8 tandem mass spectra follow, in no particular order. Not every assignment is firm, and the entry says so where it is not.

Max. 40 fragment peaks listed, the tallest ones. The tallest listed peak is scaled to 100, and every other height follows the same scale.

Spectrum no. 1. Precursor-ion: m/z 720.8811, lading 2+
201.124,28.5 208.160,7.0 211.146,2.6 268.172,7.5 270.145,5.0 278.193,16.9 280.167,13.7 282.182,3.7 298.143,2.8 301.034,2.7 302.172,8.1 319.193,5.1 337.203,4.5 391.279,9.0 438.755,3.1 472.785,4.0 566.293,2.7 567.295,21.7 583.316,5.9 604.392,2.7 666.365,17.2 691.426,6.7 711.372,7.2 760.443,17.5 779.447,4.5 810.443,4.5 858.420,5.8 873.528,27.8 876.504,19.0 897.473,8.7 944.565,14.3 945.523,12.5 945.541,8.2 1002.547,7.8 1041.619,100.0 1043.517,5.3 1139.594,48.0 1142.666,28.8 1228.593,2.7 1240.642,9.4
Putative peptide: TVTPALS(ph)SNVLPR(+6), fairly confident
Modified residues: phosphorylation on S7 and a heavy SILAC label on R13
Source protein: Endoplasmic reticulum junction formation protein lunapark (LNPK, Q9C0E8)
Observed mass: 1439.748 Da
Ion assignments:
201.124,28.5(b2) 208.160,7.0(?) 211.146,2.6(internal LP) 268.172,7.5(?) 270.145,5.0(internal TPA) 278.193,16.9(y2) 280.167,13.7(?) 282.182,3.7(internal PAL) 298.143,2.8(?) 301.034,2.7(?) 302.172,8.1(b3) 319.193,5.1(?) 337.203,4.5(?) 391.279,9.0(y3) 438.755,3.1(?) 472.785,4.0(y9-H3PO4 2+) 566.293,2.7(?) 567.295,21.7(?) 583.316,5.9(?) 604.392,2.7(y5) 666.365,17.2(?) 691.426,6.7(y6) 711.372,7.2(?) 760.443,17.5(y7-H3PO4) 779.447,4.5(?) 810.443,4.5(?) 858.420,5.8(y7) 873.528,27.8(y8-H3PO4) 876.504,19.0(?) 897.473,8.7(?) 944.565,14.3(y9-H3PO4) 945.523,12.5(?) 945.541,8.2(?) 1002.547,7.8(?) 1041.619,100.0(y10-H3PO4) 1043.517,5.3(?) 1139.594,48.0(y10) 1142.666,28.8(y11-H3PO4) 1228.593,2.7(?) 1240.642,9.4(y11)

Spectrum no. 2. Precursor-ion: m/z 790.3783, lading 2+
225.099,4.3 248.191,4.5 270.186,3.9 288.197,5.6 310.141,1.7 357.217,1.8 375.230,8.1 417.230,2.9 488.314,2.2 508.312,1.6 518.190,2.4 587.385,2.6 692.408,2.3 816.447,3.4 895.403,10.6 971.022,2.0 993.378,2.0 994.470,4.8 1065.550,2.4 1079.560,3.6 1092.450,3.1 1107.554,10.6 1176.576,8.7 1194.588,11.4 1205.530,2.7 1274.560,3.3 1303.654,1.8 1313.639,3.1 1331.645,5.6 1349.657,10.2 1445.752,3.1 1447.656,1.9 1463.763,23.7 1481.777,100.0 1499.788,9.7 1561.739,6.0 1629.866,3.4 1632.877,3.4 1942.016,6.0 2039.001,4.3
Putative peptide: R(+6)QGS(ph)FSEDVISHK(+4), fairly confident
Modified residues: a heavy SILAC label on R1, phosphorylation on S4 and a SILAC label on K13
Source protein: Microtubule-actin cross-linking factor 1, isoforms 1/2/3/4/5 (MACF1, Q9UPN3)
Observed mass: 1578.742 Da
Ion assignments:
225.099,4.3(?) 248.191,4.5(?) 270.186,3.9(y2-H2O) 288.197,5.6(y2) 310.141,1.7(?) 357.217,1.8(y3-H2O) 375.230,8.1(y3) 417.230,2.9(b4-H3PO4) 488.314,2.2(y4) 508.312,1.6(?) 518.190,2.4(?) 587.385,2.6(y5) 692.408,2.3(?) 816.447,3.4(?) 895.403,10.6(b8-H3PO4) 971.022,2.0(?) 993.378,2.0(b8) 994.470,4.8(b9-H3PO4) 1065.550,2.4(y9) 1079.560,3.6(?) 1092.450,3.1(b9) 1107.554,10.6(b10-H3PO4) 1176.576,8.7(?) 1194.588,11.4(b11-H3PO4) 1205.530,2.7(b10) 1274.560,3.3(b11-H2O) 1303.654,1.8(?) 1313.639,3.1(?) 1331.645,5.6(b12-H3PO4) 1349.657,10.2(?) 1445.752,3.1(?) 1447.656,1.9(?) 1463.763,23.7(?) 1481.777,100.0(?) 1499.788,9.7(?) 1561.739,6.0(?) 1629.866,3.4(?) 1632.877,3.4(?) 1942.016,6.0(?) 2039.001,4.3(?)

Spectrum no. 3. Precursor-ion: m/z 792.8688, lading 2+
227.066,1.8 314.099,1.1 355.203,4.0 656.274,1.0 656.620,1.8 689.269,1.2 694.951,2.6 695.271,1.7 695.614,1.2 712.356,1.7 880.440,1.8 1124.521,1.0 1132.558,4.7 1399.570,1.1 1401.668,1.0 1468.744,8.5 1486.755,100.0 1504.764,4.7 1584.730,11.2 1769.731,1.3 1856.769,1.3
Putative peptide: ISR(+6)DEVS(ph)LEDSSR(+6), fairly confident / IS(ph)R(+6)DEVSLEDSSR(+6), doubtful
Modified residues: a heavy SILAC label on R3, phosphorylation on S7 and a heavy SILAC label on R13
Source protein: Stromal interaction molecule 2 (STIM2, Q9P246)
Observed mass: 1583.723 Da
Ion assignments for the leading candidate:
227.066,1.8(?) 314.099,1.1(?) 355.203,4.0(y3) 656.274,1.0(?) 656.620,1.8(?) 689.269,1.2(?) 694.951,2.6(?) 695.271,1.7(?) 695.614,1.2(?) 712.356,1.7(y6) 880.440,1.8(y8-H3PO4) 1124.521,1.0(y10-H3PO4) 1132.558,4.7(b10-H3PO4) 1399.570,1.1(?) 1401.668,1.0(?) 1468.744,8.5(?) 1486.755,100.0(?) 1504.764,4.7(?) 1584.730,11.2(precursor) 1769.731,1.3(?) 1856.769,1.3(?)

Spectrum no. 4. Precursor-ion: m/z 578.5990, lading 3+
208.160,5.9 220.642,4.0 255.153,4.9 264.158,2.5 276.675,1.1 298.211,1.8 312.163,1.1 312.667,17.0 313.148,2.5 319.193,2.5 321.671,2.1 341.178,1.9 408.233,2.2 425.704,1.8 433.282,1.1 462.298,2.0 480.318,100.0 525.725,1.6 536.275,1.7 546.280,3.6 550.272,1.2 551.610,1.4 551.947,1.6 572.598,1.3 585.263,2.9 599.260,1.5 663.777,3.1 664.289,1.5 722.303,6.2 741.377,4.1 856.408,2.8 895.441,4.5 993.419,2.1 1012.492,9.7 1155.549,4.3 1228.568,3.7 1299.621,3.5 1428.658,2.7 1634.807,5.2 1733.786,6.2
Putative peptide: R(+6)R(+6)DS(ph)DGVDGFEAEGK(+4), confident
Modified residues: a heavy SILAC label on R1, a heavy SILAC label on R2, phosphorylation on S4 and a SILAC label on K15
Source protein: Zinc finger RNA-binding protein (ZFR, Q96KR1)
Observed mass: 1732.775 Da
Ion assignments:
208.160,5.9(y2) 220.642,4.0(b3 2+) 255.153,4.9(b4-H3PO4 2+) 264.158,2.5(?) 276.675,1.1(?) 298.211,1.8(?) 312.163,1.1(?) 312.667,17.0(b5-H3PO4 2+) 313.148,2.5(?) 319.193,2.5(y3-H2O) 321.671,2.1(?) 341.178,1.9(b6-H3PO4 2+) 408.233,2.2(?) 425.704,1.8(?) 433.282,1.1(?) 462.298,2.0(?) 480.318,100.0(?) 525.725,1.6(b9 2+) 536.275,1.7(?) 546.280,3.6(?) 550.272,1.2(b10-H3PO4 2+) 551.610,1.4(?) 551.947,1.6(?) 572.598,1.3(precursor-H2O 3+) 585.263,2.9(?) 599.260,1.5(b10 2+) 663.777,3.1(b11 2+) 664.289,1.5(?) 722.303,6.2(b5) 741.377,4.1(y7) 856.408,2.8(y8) 895.441,4.5(b8-H3PO4) 993.419,2.1(b8) 1012.492,9.7(y10) 1155.549,4.3(?) 1228.568,3.7(b11-H3PO4) 1299.621,3.5(b12-H3PO4) 1428.658,2.7(b13-H3PO4) 1634.807,5.2(?) 1733.786,6.2(precursor)

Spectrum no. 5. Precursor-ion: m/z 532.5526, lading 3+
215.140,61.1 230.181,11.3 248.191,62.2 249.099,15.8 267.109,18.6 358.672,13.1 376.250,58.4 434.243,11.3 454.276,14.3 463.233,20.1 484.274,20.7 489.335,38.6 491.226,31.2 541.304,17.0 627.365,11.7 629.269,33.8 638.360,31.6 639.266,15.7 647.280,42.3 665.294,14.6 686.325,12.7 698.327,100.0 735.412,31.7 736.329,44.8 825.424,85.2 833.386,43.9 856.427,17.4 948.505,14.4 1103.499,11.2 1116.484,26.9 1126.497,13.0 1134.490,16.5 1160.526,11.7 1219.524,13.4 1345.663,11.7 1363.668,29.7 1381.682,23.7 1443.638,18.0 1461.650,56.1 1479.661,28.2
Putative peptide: EIEHSS(ph)PPSHS(ph)PK(+4), leaning / EIEHS(ph)SPPSHS(ph)PK(+4), doubtful
Source protein: Lysosomal cholesterol signaling protein (GPR155, Q7Z3F1)
Observed mass: 1594.636 Da
Ion assignments for the leading candidate:
215.140,61.1(a2) 230.181,11.3(y2-H2O) 248.191,62.2(y2) 249.099,15.8(?) 267.109,18.6(?) 358.672,13.1(?) 376.250,58.4(?) 434.243,11.3(?) 454.276,14.3(y4-H3PO4) 463.233,20.1(?) 484.274,20.7(?) 489.335,38.6(?) 491.226,31.2(b4-H2O) 541.304,17.0(y5-H3PO4) 627.365,11.7(?) 629.269,33.8(?) 638.360,31.6(y6-H3PO4) 639.266,15.7(?) 647.280,42.3(?) 665.294,14.6(b6-H3PO4) 686.325,12.7(?) 698.327,100.0(?) 735.412,31.7(y7-H3PO4) 736.329,44.8(y6) 825.424,85.2(?) 833.386,43.9(y7) 856.427,17.4(?) 948.505,14.4(?) 1103.499,11.2(?) 1116.484,26.9(?) 1126.497,13.0(y10-H3PO4) 1134.490,16.5(?) 1160.526,11.7(?) 1219.524,13.4(?) 1345.663,11.7(?) 1363.668,29.7(?) 1381.682,23.7(?) 1443.638,18.0(?) 1461.650,56.1(?) 1479.661,28.2(?)

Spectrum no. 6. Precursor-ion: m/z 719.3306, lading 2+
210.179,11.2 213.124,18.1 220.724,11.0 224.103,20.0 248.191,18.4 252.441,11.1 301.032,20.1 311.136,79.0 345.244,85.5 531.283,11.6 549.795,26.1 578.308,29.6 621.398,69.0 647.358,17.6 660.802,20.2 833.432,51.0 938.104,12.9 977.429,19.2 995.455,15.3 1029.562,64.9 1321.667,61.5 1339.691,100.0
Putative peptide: SPGS(ph)PVGEGTGSPPK(+4), leaning / S(ph)PGSPVGEGTGSPPK(+4), doubtful
Source protein: Alpha-adducin (ADD1, P35611)
Observed mass: 1436.647 Da
Ion assignments for the leading candidate:
210.179,11.2(?) 213.124,18.1(?) 220.724,11.0(?) 224.103,20.0(b3-H2O) 248.191,18.4(y2) 252.441,11.1(?) 301.032,20.1(?) 311.136,79.0(b4-H3PO4) 345.244,85.5(y3) 531.283,11.6(?) 549.795,26.1(y12-H3PO4 2+) 578.308,29.6(y13-H3PO4 2+) 621.398,69.0(?) 647.358,17.6(?) 660.802,20.2(?) 833.432,51.0(y9) 938.104,12.9(?) 977.429,19.2(?) 995.455,15.3(?) 1029.562,64.9(y11) 1321.667,61.5(?) 1339.691,100.0(?)

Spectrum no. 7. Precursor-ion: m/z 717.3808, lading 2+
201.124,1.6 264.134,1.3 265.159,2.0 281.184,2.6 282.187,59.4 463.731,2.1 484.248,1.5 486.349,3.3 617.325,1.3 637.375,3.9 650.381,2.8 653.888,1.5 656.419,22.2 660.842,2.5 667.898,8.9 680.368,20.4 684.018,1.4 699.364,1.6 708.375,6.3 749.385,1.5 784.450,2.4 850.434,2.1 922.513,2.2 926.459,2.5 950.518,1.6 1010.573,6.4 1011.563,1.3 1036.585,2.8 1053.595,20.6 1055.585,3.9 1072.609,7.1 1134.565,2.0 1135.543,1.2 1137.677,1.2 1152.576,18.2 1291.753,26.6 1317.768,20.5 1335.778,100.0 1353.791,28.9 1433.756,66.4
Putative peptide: IPLR(+6)TS(ph)PVSDTR(+6), leaning / IPLR(+6)T(ph)SPVSDTR(+6), doubtful
Source protein: Transcription elongation regulator 1-like protein (TCERG1L, Q5VWI1)
Observed mass: 1432.747 Da
Ion assignments for the leading candidate:
201.124,1.6(?) 264.134,1.3(?) 265.159,2.0(y2-NH3) 281.184,2.6(?) 282.187,59.4(y2) 463.731,2.1(?) 484.248,1.5(y4) 486.349,3.3(b4) 617.325,1.3(?) 637.375,3.9(?) 650.381,2.8(?) 653.888,1.5(?) 656.419,22.2(b6-H3PO4) 660.842,2.5(y11 2+) 667.898,8.9(?) 680.368,20.4(y6) 684.018,1.4(?) 699.364,1.6(?) 708.375,6.3(precursor-H2O 2+) 749.385,1.5(y7-H3PO4) 784.450,2.4(?) 850.434,2.1(y8-H3PO4) 922.513,2.2(?) 926.459,2.5(?) 950.518,1.6(b8) 1010.573,6.4(?) 1011.563,1.3(?) 1036.585,2.8(?) 1053.595,20.6(?) 1055.585,3.9(?) 1072.609,7.1(?) 1134.565,2.0(b10-H2O) 1135.543,1.2(b10-NH3) 1137.677,1.2(?) 1152.576,18.2(b10) 1291.753,26.6(?) 1317.768,20.5(?) 1335.778,100.0(?) 1353.791,28.9(?) 1433.756,66.4(precursor)

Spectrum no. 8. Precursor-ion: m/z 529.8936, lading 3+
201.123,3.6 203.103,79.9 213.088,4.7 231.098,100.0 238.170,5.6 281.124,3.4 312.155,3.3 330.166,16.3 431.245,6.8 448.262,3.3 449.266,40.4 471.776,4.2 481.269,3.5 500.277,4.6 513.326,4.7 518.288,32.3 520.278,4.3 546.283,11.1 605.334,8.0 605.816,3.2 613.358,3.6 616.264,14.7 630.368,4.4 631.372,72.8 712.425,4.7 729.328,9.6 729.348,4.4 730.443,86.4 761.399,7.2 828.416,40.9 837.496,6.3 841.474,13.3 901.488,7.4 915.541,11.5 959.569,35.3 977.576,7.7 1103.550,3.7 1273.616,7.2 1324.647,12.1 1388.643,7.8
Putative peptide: TDS(ph)TSDGR(+6)PAWM(ox)R(+6), doubtful / T(ph)DSTSDGR(+6)PAWM(ox)R(+6), doubtful / TDST(ph)SDGR(+6)PAWM(ox)R(+6), doubtful
Observed mass: 1586.659 Da
Ion assignments for the leading candidate:
201.123,3.6(?) 203.103,79.9(?) 213.088,4.7(?) 231.098,100.0(?) 238.170,5.6(?) 281.124,3.4(?) 312.155,3.3(?) 330.166,16.3(?) 431.245,6.8(?) 448.262,3.3(?) 449.266,40.4(?) 471.776,4.2(?) 481.269,3.5(?) 500.277,4.6(?) 513.326,4.7(?) 518.288,32.3(?) 520.278,4.3(?) 546.283,11.1(?) 605.334,8.0(?) 605.816,3.2(?) 613.358,3.6(?) 616.264,14.7(?) 630.368,4.4(?) 631.372,72.8(?) 712.425,4.7(?) 729.328,9.6(?) 729.348,4.4(?) 730.443,86.4(?) 761.399,7.2(?) 828.416,40.9(?) 837.496,6.3(?) 841.474,13.3(?) 901.488,7.4(y7) 915.541,11.5(?) 959.569,35.3(?) 977.576,7.7(?) 1103.550,3.7(y9) 1273.616,7.2(y11-H3PO4) 1324.647,12.1(?) 1388.643,7.8(y12-H3PO4)

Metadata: The sample is from Homo sapiens. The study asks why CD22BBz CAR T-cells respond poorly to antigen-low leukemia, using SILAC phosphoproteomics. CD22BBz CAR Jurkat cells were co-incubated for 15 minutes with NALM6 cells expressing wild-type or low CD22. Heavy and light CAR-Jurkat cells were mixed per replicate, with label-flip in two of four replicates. The digest was prepared with trypsin. Acquisition instrument: Q Exactive HF-X. Peaks come from MaxQuant's processed lists, in which most multiply charged fragments are given as 1+.